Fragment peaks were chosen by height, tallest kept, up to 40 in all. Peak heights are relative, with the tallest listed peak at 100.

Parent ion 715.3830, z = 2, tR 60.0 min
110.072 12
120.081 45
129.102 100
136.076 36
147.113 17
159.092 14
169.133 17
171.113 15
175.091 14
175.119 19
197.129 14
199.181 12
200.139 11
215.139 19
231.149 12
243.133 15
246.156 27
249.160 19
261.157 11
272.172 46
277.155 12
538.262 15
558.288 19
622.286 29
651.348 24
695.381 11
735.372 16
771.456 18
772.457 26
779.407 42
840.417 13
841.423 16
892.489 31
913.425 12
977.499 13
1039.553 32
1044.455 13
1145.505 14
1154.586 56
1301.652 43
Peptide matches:
  KFDFIQLYEAR (0.90)
PTMs: none
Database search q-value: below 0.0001
Ions assigned:
110.072 12 unknown
120.081 45 imm(F)
129.102 100 unknown
136.076 36 imm(Y)
147.113 17 unknown
159.092 14 unknown
169.133 17 unknown
171.113 15 unknown
175.091 14 unknown
175.119 19 y1+
197.129 14 unknown
199.181 12 unknown
200.139 11 unknown
215.139 19 unknown
231.149 12 unknown
243.133 15 unknown
246.156 27 y2+
249.160 19 unknown
261.157 11 unknown
272.172 46 unknown
277.155 12 unknown
538.262 15 b4+
558.288 19 unknown
622.286 29 unknown
651.348 24 b5+
695.381 11 unknown
735.372 16 unknown
771.456 18 unknown
772.457 26 unknown
779.407 42 b6+
840.417 13 unknown
841.423 16 unknown
892.489 31 b7+
913.425 12 unknown
977.499 13 unknown
1039.553 32 y8+
1044.455 13 unknown
1145.505 14 unknown
1154.586 56 y9+
1301.652 43 y10+

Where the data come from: Biological source: Maribacter sp. MAR_2009_72. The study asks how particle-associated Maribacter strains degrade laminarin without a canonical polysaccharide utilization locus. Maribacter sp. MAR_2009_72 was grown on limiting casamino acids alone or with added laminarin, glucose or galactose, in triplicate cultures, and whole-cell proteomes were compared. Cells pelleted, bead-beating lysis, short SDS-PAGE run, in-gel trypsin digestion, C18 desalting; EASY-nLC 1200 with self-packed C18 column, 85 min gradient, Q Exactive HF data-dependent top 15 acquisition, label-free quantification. Conditions of this sample: strain: MAR_2009_72 (DSM 29384); material: cells; medium: HaHa_100V with 0.3 g/L casamino acids; treatment: galactose; dose: 2 g/L; time: harvest at OD600 0.25. Digested with trypsin. The peptide ions were fragmented by HCD; the mass spectrometer was Q Exactive HF.